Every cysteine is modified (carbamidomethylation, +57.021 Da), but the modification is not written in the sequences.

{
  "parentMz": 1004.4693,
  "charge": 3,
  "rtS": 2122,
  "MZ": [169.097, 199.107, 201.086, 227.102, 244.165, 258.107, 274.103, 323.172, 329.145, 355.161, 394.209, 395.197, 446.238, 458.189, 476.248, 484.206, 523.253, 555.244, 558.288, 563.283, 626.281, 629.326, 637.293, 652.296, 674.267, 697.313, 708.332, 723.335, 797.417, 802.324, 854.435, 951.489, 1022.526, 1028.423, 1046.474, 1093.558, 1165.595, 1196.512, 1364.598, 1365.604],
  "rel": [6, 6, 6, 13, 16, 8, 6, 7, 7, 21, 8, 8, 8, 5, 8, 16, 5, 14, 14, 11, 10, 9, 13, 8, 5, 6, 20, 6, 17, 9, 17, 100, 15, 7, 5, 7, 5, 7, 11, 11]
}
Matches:
#1 SEGAAEEQPEPAPAPEQEAAAPGPAAGGEAPK [0.90]
Chemical formula: C127H195N35O50; Calculated monoisotopic mass: 3010.3792 Da; Precursor error: +2.3 ppm; Share of listed intensity explained: 85%; Bond coverage: 14 of 31; Source protein: Brain acid soluble protein 1 (Basp1, Q91XV3); Position in protein: 92-123; Species: Mus musculus; Precursor neutral mass: 3010.386 Da
Ions assigned: internal PA (169.097), internal PE-CO (199.107), internal AE (201.086), internal PE (227.102), y2 (244.165), internal EQ (258.107), b3 (274.103), internal APGP (323.172), internal QEA (329.145), internal EQP (355.161), internal PGPAA (394.209), internal AEEQ (458.189), y11²⁺ (476.248), internal EEQP (484.206), internal PAPEQ (523.253), internal PEQEA (555.244), y6 (558.288), internal PEPAPA (563.283), internal PEQEAA (626.281), y7 (629.326), internal PAPEQE (652.296), b7 (674.267), y9 (797.417), b8 (802.324), y10 (854.435), y11 (951.489), y12 (1022.526), b10 (1028.423), y13 (1093.558), b12 (1196.512), b14 (1364.598), b14 13C (1365.604)

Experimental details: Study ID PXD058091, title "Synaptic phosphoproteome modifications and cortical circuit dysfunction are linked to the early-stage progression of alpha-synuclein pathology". Organism of origin: Mus musculus. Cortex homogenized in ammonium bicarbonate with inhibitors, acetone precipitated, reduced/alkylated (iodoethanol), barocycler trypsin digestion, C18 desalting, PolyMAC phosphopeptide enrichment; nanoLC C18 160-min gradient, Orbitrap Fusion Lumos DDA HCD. Sample details: strain: C57; material: sensorimotor cortex homogenate; treatment: alpha-synuclein preformed fibrils; time: 3 months post-injection; extract: phosphopeptide enrichment (PolyMAC). Protease: trypsin. Instrument = Orbitrap Fusion Lumos; fragmentation = HCD.